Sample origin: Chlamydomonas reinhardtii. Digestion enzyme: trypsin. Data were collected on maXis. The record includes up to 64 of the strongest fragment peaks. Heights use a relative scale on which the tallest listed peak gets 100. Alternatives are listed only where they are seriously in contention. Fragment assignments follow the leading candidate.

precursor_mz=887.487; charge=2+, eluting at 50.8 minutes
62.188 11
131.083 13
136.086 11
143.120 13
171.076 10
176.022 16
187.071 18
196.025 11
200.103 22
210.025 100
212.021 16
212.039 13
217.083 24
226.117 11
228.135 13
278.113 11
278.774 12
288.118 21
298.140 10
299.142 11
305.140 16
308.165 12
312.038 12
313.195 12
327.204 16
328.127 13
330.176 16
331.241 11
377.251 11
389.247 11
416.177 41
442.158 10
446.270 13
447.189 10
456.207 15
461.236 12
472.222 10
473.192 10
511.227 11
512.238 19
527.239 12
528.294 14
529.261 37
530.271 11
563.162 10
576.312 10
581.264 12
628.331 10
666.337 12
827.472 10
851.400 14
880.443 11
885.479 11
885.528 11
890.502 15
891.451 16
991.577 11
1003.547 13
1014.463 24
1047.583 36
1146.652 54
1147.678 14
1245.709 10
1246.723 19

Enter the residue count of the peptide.
The peptide has 17 residues.

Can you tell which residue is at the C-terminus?
The residue is arginine (R).

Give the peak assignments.
y3+ +ITR = 389.247, y4+ +G = 446.270, y10+ = 1047.583, y11+ +V = 1146.652, y12+ +V = 1245.709, b2+ +TD = 217.083, b3+ +A = 288.118, b4+ +Q = 416.177, b5+ +L = 529.261, b6+ +V = 628.331, y8-H2O+ = 885.528, b5-NH3+ = 512.238

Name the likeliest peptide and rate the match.
TDAQLVVGSVTKEGITR
Probability correct: 99%
Alternative assignments: none found

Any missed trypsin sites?
Missed sites: 1, after K12.